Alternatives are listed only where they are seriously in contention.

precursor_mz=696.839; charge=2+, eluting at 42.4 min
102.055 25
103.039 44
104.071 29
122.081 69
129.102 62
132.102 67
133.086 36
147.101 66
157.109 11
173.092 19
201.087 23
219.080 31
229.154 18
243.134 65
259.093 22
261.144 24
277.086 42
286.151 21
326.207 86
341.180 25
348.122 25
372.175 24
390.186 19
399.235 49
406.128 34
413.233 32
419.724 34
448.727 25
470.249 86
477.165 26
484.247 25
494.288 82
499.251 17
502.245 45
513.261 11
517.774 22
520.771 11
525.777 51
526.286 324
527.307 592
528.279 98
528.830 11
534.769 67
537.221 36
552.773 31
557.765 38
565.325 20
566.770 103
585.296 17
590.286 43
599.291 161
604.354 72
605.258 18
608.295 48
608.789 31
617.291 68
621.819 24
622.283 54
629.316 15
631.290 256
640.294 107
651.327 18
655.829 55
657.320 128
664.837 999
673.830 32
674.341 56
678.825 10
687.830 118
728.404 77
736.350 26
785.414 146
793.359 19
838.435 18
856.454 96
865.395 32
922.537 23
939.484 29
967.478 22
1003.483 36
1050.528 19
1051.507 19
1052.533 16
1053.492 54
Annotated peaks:
- 102.055: imm. E
- 132.102: y1
- 243.134: y2-H2O
- 261.144: y2
- 286.151: b2
- 348.122: internal-AM(ox)E
- 372.175: y3-H2O
- 390.186: y3
- 399.235: b3
- 406.128: internal-M(ox)EE
- 419.724: b7-H2O 2+
- 477.165: internal-AM(ox)EE
- 502.245: b8 2+
- 528.279: b4
- 537.221: y4
- 557.765: b9-H2O 2+
- 566.770: b9 2+
- 622.283: b10-H2O 2+
- 631.290: b10 2+
- 640.294: b5-NH3
- 657.320: b5
- 664.837: parent-CH4SO 2+
- 687.830: parent-H2O 2+
- 736.350: y6
- 785.414: b6
- 838.435: b7-H2O
- 856.454: b7
- 865.395: y7
- 939.484: b8-CH4SO
- 1003.483: b8
Proposed peptides:
1. RELEEKAM(ox)EEL: near certain
Formula: C57H97N15O23S; Theoretical neutral mass: 1391.6602 Da; Explained intensity: 49%; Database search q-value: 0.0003; Organism: Homo sapiens

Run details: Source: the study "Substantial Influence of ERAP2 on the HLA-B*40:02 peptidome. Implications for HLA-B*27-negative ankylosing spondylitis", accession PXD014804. The origin of the sample is Homo sapiens. Recorded for this sample: strain: HMy2.C1R transfected with HLA-B*40:02; material: B lymphoblastoid cells; extract: HLA class I-bound peptides (W6/32 immunoaffinity, acid elution). The peptides were analyzed without enzymatic digestion. Acquisition: HCD on Q Exactive.